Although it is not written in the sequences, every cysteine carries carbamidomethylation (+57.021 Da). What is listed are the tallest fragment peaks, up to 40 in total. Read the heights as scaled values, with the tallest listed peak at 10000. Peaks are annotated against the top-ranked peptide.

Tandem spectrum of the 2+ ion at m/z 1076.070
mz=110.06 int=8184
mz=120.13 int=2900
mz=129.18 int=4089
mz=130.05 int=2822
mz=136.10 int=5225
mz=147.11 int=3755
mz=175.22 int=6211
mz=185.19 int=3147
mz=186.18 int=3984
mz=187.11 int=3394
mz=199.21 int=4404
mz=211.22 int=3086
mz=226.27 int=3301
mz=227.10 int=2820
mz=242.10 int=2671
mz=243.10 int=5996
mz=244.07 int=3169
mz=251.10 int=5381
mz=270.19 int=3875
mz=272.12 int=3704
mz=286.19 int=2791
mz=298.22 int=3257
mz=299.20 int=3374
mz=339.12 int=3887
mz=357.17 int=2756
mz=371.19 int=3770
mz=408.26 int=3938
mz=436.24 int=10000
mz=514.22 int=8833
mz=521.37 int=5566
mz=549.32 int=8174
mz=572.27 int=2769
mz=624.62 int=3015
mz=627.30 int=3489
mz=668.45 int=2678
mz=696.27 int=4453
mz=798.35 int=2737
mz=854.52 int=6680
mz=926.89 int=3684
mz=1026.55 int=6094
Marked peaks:
175.22: y_1
514.22: y_4
627.30: y_5
854.52: y_7
1026.55: y_9
926.89: y_15++
186.18: b_2
299.20: b_3
436.24: b_4
549.32: b_5
696.27: b_6
286.19: y_2-H2O
668.45: a_6
110.06: imm. H
120.13: imm. F
Ranking: {"NALHLFWQDGDKVLPLER": "firm"}
Chemical formula: C99H151N27O27
Theoretical neutral mass: 2150.1273 Da
Share of listed intensity explained: 47%
Backbone bonds with an ion: 10 of 17
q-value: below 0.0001
Measured neutral mass: 2150.125 Da
Order not shown by the fragments: N1-A2, W7-D9, G10-D11, K12-V13, P15-E17

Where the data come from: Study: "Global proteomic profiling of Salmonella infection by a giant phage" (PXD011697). Biological source: Salmonella phage SPN3US. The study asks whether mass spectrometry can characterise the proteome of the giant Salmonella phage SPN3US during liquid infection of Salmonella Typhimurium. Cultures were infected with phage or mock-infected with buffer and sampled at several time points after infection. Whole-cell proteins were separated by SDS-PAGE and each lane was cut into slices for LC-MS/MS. Sample conditions: material: cells; medium: M9CA medium with glucose. enzyme=trypsin. The experiment used Orbitrap Fusion Lumos as its mass spectrometer. MS2 resolution: low (0.5 m/z tolerance).